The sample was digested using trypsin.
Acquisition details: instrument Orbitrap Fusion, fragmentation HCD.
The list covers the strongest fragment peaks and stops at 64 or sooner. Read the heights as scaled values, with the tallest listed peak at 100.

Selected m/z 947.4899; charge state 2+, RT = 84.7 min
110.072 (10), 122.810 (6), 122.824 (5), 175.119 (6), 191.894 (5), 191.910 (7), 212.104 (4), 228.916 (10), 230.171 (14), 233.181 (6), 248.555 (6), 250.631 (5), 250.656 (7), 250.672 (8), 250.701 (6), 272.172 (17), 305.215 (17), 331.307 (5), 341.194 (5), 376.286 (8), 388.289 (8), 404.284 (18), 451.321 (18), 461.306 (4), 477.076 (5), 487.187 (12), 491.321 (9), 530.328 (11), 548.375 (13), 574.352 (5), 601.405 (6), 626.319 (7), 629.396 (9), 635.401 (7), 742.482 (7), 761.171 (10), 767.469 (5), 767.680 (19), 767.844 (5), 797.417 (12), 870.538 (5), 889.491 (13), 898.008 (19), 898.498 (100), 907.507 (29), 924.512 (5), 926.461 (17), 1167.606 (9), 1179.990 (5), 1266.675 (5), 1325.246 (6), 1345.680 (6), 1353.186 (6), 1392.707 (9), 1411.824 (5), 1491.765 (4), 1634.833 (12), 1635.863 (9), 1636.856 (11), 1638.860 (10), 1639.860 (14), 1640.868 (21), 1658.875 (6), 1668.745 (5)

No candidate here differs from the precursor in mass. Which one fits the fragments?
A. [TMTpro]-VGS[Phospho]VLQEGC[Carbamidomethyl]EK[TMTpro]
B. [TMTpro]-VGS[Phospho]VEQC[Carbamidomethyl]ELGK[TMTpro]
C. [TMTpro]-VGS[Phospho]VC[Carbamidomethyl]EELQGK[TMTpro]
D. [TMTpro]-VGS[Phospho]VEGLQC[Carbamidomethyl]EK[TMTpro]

A

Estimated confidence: 99%
Marked peaks: y1 +K[TMTpro] = 451.321, y4 +GC[Carbamidomethyl]E = 797.417, y5 +E = 926.461, y7 +LQ = 1167.606, y8 +V = 1266.675, b1 +[TMTpro]-V = 404.284, b2 +G = 461.306, y10-H3PO4 = 1392.707, b3-H3PO4 = 530.328, b4-H3PO4 = 629.396, b5-H3PO4 = 742.482, b6-H3PO4 = 870.538, b10-H3PO4 = 1345.680, a1 = 376.286, p-H3PO4^2+ = 898.498, tag ion = 305.215